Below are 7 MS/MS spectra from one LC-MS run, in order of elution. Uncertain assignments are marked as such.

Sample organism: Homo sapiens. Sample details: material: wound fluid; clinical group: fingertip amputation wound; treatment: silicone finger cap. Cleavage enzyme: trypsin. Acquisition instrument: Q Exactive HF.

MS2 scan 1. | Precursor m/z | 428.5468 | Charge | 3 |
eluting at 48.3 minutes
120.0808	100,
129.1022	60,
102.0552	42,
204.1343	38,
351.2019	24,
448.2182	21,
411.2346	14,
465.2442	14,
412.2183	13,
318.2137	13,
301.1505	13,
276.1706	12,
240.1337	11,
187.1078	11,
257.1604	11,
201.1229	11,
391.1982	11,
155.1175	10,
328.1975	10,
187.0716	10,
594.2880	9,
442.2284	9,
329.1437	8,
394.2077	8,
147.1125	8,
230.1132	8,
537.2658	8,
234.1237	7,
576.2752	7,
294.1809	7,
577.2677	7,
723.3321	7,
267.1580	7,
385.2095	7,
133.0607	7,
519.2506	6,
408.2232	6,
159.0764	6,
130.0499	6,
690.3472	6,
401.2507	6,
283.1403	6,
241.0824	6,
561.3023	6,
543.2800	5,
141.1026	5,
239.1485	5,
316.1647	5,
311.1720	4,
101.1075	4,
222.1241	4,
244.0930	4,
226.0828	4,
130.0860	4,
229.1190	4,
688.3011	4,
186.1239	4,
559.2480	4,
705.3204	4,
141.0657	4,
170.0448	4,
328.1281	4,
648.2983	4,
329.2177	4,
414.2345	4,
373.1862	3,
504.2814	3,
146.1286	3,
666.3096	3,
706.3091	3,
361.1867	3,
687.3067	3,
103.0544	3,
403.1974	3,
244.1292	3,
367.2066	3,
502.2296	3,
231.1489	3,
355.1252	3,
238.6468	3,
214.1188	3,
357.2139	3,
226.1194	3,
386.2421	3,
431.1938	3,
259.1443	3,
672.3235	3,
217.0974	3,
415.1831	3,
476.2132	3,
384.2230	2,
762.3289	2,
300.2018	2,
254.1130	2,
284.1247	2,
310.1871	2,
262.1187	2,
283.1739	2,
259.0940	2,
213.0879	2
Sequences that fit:
- FKDLGEENFK(+57.02)	possible, 45%
- FKD(+57.02)LGEENFK	unlikely, 10%
- (+57.02)-FKDLGEENFK	unlikely, 5%
Too few site-determining ions to place the modification firmly.
Labelled peaks, taking the likeliest candidate: 101.1075 [immonium K], 102.0552 [immonium E], 120.0808 [immonium F], 186.1239 [y1-H2O], 187.1078 [y1-NH3], 204.1343 [y1], 244.1292 [b4-NH3(2+)], 259.1443 [b2-NH3], 276.1706 [b2], 351.2019 [y2], 357.2139 [int(KDL)], 373.1862 [b3-H2O], 391.1982 [b3], 414.2345 [int(KDLG)], 415.1831 [int(DLGE)], 448.2182 [y3-NH3], 465.2442 [y3], 504.2814 [b4], 561.3023 [b5], 576.2752 [y4-H2O], 577.2677 [y4-NH3], 594.2880 [y4], 690.3472 [b6], 705.3204 [y5-H2O], 706.3091 [y5-NH3], 723.3321 [y5]

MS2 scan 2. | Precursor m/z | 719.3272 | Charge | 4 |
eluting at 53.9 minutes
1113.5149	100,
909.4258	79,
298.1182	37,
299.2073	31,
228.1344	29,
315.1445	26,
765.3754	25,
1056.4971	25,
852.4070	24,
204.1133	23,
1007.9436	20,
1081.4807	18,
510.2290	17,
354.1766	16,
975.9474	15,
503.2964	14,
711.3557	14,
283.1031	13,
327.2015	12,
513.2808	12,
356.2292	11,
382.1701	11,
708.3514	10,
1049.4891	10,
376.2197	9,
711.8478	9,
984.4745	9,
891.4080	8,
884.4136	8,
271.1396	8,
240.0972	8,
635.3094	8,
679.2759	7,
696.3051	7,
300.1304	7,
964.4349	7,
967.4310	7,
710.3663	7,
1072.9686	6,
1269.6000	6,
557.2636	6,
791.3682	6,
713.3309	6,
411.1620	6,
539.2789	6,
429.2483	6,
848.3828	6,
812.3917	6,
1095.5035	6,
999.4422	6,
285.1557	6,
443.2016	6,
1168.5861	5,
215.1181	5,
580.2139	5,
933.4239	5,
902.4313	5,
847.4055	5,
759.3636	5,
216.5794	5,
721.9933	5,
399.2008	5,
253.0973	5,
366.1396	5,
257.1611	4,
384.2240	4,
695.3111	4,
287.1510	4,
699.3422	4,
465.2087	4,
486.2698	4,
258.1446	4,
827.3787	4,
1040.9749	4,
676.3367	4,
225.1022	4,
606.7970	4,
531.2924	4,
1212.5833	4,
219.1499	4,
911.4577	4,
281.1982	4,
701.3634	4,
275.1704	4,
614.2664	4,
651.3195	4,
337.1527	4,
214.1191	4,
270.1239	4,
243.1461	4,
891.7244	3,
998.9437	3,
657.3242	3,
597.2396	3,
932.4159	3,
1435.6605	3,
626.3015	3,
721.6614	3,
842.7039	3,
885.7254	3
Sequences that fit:
- WQQGNVFSC(+57.02)SVM(+15.99)HEALHNH(+57.02)YTQK	possible, 45%
- WQQGNVFSC(+57.02)SVM(+15.99)HEALH(+57.02)NHYTQK	unlikely, 15%
Too few site-determining ions to place the modification firmly.
Labelled peaks, taking the likeliest candidate: 257.1611 [y2-H2O], 258.1446 [y2-NH3], 271.1396 [int(GNV)], 275.1704 [y2], 287.1510 [a2], 298.1182 [b2-NH3], 300.1304 [int(QGN)], 315.1445 [b2], 376.2197 [y3], 399.2008 [int(QGNV)], 443.2016 [b3], 539.2789 [y4], 597.2396 [b5-NH3], 614.2664 [b5], 696.3051 [b6-NH3], 713.3309 [b6], 759.3636 [y12-CH4SO(2+)], 791.3682 [y12(2+)], 847.4055 [y6], 884.4136 [y14(2+)], 964.4349 [y15(2+)], 967.4310 [y7-NH3], 975.9474 [y16-CH4SO(2+)], 984.4745 [y7], 998.9437 [y16-H2O(2+)], 999.4422 [y16-NH3(2+)], 1007.9436 [y16(2+)], 1072.9686 [y17-NH3(2+)], 1081.4807 [y17(2+)], 1168.5861 [y9]

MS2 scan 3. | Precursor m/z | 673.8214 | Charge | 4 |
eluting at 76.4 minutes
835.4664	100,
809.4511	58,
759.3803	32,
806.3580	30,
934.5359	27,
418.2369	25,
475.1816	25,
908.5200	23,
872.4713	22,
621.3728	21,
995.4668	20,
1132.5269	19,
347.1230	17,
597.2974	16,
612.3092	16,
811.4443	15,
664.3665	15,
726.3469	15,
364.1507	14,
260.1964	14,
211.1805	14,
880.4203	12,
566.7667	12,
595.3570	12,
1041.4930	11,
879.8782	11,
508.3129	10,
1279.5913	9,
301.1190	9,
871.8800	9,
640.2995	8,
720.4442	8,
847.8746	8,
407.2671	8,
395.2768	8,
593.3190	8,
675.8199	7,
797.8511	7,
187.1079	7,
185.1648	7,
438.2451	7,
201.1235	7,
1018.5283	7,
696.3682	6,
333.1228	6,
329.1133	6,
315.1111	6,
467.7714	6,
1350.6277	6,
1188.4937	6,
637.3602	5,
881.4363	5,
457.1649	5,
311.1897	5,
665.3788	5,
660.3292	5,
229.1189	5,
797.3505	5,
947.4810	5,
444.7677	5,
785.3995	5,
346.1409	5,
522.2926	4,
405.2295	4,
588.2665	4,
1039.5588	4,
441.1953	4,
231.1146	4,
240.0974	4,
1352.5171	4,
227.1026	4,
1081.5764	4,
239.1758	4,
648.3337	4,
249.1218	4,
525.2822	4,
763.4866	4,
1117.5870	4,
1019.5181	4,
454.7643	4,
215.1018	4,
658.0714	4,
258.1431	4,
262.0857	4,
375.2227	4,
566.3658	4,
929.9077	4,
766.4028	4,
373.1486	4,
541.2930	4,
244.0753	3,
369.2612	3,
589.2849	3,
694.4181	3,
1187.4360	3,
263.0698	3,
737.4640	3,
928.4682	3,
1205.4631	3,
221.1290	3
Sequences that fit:
- (+26.02)-LVRPEVDVM(+15.99)C(+57.02)TAFHDNEETFLK	probable, 85%
Labelled peaks: 187.1079 [int(VD-CO)], 201.1235 [int(EV-CO)], 211.1805 [a2], 215.1018 [int(VD)], 221.1290 [int(TF-CO)], 227.1026 [int(PE)], 229.1189 [int(EV)], 231.1146 [int(TF-H2O)], 239.1758 [b2], 244.0753 [int(C(+57.02)T-H2O)], 249.1218 [int(TF)], 260.1964 [y2], 262.0857 [int(C(+57.02)T)], 311.1897 [b5(2+)], 315.1111 [int(C(+57.02)TA-H2O)], 333.1228 [int(C(+57.02)TA)], 395.2768 [b3], 407.2671 [y3], 418.2369 [b7(2+)], 441.1953 [int(PEVD)], 467.7714 [b8(2+)], 508.3129 [y4], 541.2930 [b9(2+)], 566.7667 [y9(2+)], 621.3728 [b5], 637.3602 [y5], 640.2995 [y10(2+)], 675.8199 [y11(2+)], 720.4442 [b6], 726.3469 [y12(2+)], 766.4028 [y6], 797.3505 [y13-H2O(2+)], 797.8511 [y13-NH3(2+)], 806.3580 [y13(2+)], 835.4664 [b7], 847.8746 [y14-CH4SO(2+)], 879.8782 [y14(2+)], 934.5359 [b8], 995.4668 [y8], 1081.5764 [b9], 1132.5269 [y9], 1279.5913 [y10], 1350.6277 [y11]

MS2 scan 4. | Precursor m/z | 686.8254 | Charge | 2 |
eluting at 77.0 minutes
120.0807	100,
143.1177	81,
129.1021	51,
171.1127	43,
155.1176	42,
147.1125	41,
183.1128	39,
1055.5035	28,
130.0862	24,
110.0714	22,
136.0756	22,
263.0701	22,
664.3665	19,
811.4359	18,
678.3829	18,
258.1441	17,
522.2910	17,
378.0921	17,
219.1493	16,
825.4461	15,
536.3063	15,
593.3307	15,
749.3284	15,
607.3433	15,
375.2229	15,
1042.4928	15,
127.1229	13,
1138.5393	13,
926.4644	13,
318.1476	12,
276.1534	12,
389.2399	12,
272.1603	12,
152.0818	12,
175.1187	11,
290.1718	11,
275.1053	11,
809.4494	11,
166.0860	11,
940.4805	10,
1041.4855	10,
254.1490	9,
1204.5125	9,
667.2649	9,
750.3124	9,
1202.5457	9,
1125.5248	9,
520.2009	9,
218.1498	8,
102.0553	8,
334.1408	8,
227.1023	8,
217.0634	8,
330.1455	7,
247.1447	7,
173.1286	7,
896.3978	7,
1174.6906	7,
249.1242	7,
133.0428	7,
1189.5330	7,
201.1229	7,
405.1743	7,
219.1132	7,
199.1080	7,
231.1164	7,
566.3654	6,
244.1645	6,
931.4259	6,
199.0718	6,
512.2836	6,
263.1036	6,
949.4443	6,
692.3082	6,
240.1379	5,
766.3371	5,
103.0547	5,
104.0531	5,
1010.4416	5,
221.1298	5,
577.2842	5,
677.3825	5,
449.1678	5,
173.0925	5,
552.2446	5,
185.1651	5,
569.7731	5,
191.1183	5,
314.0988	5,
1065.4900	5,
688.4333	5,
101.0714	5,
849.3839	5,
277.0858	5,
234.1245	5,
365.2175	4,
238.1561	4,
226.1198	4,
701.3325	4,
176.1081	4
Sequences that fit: no reliable match

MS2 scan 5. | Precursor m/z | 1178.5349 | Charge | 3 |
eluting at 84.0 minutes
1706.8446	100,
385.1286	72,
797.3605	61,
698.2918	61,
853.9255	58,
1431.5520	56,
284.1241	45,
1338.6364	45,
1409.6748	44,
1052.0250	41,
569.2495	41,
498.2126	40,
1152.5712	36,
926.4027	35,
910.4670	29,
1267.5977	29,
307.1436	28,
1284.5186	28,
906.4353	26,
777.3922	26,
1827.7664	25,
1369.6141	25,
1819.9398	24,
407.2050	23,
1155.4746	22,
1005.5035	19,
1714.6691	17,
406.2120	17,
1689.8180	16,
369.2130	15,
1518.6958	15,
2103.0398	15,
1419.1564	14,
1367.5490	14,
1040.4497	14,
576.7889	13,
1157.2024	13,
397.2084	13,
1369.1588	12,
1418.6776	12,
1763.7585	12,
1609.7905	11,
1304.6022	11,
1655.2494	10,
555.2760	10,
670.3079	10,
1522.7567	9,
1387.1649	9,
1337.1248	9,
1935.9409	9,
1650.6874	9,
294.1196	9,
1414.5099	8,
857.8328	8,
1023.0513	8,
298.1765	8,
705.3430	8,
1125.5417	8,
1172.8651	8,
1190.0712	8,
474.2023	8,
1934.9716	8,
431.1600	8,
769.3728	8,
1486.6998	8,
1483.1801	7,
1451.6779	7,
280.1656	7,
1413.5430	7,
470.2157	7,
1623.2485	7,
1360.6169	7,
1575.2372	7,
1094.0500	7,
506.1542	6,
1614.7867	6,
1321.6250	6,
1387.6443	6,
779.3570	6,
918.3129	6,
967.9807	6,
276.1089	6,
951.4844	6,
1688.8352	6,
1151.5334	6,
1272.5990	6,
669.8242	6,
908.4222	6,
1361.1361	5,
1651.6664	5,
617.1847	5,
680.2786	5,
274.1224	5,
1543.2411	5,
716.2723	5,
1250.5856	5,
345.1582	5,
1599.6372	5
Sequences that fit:
- SHC(+57.02)IAEVENDEMPADLPSLAADFVESK(+57.02)DVC(+57.02)K	unlikely, 20%
- SHC(+57.02)IAEVENDEMPADLPSLAADFVESKD(+57.02)VC(+57.02)K	unlikely, 5%
- SHC(+57.02)IAEVENDEMPADLPSLAADFVE(+57.02)SKDVC(+57.02)K	unlikely, 5%
Too few site-determining ions to place the modification firmly.
Labelled peaks, taking the likeliest candidate: 280.1656 [int(LPS-H2O)], 284.1241 [int(PAD)], 298.1765 [int(LPS)], 307.1436 [y2], 345.1582 [int(C(+57.02)IA)], 369.2130 [int(PSLA)], 385.1286 [b3], 397.2084 [int(PADL)], 406.2120 [y3], 470.2157 [a4], 474.2023 [int(C(+57.02)IAE)], 498.2126 [b4], 555.2760 [int(PSLAAD)], 569.2495 [b5], 680.2786 [b6-H2O], 698.2918 [b6], 779.3570 [b7-H2O], 797.3605 [b7], 926.4027 [b8], 1040.4497 [b9], 1125.5417 [y20(2+)], 1151.5334 [y9-NH3], 1155.4746 [b10], 1172.8651 [precursor-NH3(3+)], 1190.0712 [y21(2+)], 1284.5186 [b11], 1304.6022 [y23(2+)], 1360.6169 [y24-NH3(2+)], 1483.1801 [y26(2+)], 1518.6958 [y27(2+)], 1575.2372 [y28(2+)], 1655.2494 [y29(2+)]

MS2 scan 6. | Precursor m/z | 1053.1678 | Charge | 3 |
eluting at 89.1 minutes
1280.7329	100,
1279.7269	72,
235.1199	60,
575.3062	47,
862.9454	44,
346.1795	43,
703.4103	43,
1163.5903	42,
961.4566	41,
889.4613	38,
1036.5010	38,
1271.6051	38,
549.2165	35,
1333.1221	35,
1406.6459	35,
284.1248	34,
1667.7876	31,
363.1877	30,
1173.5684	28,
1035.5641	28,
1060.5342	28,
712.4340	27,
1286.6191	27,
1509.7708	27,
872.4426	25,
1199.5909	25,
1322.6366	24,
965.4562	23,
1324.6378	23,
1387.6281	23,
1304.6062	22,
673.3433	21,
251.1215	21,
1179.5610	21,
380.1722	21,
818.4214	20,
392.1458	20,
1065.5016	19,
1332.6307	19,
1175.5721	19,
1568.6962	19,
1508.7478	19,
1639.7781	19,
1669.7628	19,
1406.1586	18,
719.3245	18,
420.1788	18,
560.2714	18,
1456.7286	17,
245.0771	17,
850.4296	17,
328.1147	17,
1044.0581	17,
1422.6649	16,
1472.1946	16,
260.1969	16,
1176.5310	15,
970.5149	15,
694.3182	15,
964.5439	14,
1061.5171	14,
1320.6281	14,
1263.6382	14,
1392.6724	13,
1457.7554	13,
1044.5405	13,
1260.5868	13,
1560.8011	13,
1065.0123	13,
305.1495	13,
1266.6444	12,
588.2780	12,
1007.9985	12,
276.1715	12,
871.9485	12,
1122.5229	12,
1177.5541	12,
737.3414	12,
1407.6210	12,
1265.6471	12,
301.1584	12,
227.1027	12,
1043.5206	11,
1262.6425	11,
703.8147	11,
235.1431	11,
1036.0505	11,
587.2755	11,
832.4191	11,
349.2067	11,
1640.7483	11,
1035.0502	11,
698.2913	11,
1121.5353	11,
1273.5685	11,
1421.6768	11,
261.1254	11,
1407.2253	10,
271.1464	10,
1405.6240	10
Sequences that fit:
- TLMFGSYLDDEKN(+0.98)WGLSFYADKPETTK	possible, 45%
- TLMFGSYLDDEKNWGLSFYADKPETTK at M+1	possible, 40%
The extra dalton could be deamidation or an isotope peak.
Labelled peaks, taking the likeliest candidate: 346.1795 [b3], 349.2067 [y3], 575.3062 [y5], 703.4103 [y6], 818.4214 [y7], 872.4426 [y8-NH3], 889.4613 [y8], 1007.9985 [y17(2+)], 1065.5016 [y18(2+)], 1179.5610 [y20(2+)], 1199.5909 [y10], 1286.6191 [y11], 1304.6062 [y22(2+)], 1333.1221 [y23(2+)], 1406.6459 [y24(2+)], 1456.7286 [y13], 1472.1946 [y25(2+)]

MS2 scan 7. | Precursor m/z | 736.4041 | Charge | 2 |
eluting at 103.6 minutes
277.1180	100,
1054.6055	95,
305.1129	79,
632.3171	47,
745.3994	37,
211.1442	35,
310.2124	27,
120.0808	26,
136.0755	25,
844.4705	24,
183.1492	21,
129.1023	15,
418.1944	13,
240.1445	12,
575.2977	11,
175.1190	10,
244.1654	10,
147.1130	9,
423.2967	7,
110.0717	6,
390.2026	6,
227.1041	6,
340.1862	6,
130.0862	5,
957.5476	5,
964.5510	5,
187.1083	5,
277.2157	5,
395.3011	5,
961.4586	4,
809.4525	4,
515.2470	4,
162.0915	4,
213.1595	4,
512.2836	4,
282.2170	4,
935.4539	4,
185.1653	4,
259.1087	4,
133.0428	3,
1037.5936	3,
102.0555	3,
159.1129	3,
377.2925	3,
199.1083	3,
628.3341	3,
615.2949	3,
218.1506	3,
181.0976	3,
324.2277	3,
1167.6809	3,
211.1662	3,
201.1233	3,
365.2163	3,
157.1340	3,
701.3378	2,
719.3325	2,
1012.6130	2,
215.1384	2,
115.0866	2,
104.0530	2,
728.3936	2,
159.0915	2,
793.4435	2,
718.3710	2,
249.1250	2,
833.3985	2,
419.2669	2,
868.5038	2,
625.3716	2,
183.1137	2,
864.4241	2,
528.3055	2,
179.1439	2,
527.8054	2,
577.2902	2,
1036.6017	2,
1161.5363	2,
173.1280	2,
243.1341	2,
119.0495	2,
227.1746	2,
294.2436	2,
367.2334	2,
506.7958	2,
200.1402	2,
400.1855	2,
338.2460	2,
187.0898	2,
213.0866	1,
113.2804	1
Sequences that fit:
- (+26.02)-DYLPLVLGPTAMR	likely, 80%
Labelled peaks: 104.0530 [immonium M], 136.0755 [immonium Y], 175.1190 [y1], 181.0976 [int(PT-H2O)], 183.1492 [int(LP-CO)], 185.1653 [int(LV-CO)], 199.1083 [int(PT)], 211.1442 [int(LP)], 213.1595 [int(LV)], 277.1180 [a2], 305.1129 [b2], 310.2124 [int(PLV)], 324.2277 [int(LPL)], 367.2334 [int(VLGP)], 390.2026 [a3], 400.1855 [b3-H2O], 418.1944 [b3], 423.2967 [int(LPLV)], 515.2470 [b4], 527.8054 [y10(2+)], 528.3055 [y10(2+) 13C], 575.2977 [y5], 615.2949 [y6-NH3], 628.3341 [b5], 632.3171 [y6], 745.3994 [y7], 844.4705 [y8], 957.5476 [y9], 1036.6017 [y10-H2O], 1037.5936 [y10-NH3], 1054.6055 [y10], 1167.6809 [y11]